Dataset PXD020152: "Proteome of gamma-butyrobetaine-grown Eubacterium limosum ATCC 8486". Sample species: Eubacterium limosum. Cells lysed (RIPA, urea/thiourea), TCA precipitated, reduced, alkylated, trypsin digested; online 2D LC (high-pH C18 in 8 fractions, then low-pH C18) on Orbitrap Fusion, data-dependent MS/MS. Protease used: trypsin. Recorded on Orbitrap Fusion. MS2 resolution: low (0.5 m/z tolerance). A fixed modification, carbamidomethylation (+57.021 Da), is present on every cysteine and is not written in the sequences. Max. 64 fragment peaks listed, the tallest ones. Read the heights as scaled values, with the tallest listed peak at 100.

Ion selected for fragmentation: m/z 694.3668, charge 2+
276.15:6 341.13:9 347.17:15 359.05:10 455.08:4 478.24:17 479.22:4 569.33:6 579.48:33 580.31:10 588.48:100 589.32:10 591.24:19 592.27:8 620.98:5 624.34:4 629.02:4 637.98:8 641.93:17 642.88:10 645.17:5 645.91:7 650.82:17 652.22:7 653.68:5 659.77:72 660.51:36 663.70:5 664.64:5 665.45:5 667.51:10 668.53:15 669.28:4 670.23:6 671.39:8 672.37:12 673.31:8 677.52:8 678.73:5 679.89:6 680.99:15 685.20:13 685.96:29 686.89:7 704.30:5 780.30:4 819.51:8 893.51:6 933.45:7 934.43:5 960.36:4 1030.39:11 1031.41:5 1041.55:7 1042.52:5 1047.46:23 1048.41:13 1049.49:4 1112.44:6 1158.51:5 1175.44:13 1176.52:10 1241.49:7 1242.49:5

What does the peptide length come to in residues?
Residues: 12.

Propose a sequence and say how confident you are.
#1 LVQNNDILMAEK (prob. 0.99)

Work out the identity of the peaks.
- 276.15: y2
- 341.13: b3
- 347.17: y3
- 455.08: b4
- 478.24: y4
- 479.22: y4 M+1
- 569.33: b5
- 579.48: y10-18^2
- 588.48: y10^2
- 591.24: y5
- 592.27: y5 M+1
- 637.98: y11^2
- 685.20: parent-18^2
- 704.30: y6
- 780.30: b7-17
- 819.51: y7
- 893.51: b8-17
- 933.45: y8
- 934.43: y8 M+1
- 1030.39: y9-17
- 1031.41: y9-17 M+1
- 1041.55: b9
- 1042.52: b9 M+1
- 1047.46: y9
- 1048.41: y9 M+1
- 1112.44: b10
- 1158.51: y10-17
- 1175.44: y10
- 1176.52: y10 M+1
- 1241.49: b11
- 1242.49: b11 M+1

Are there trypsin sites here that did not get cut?
There are none.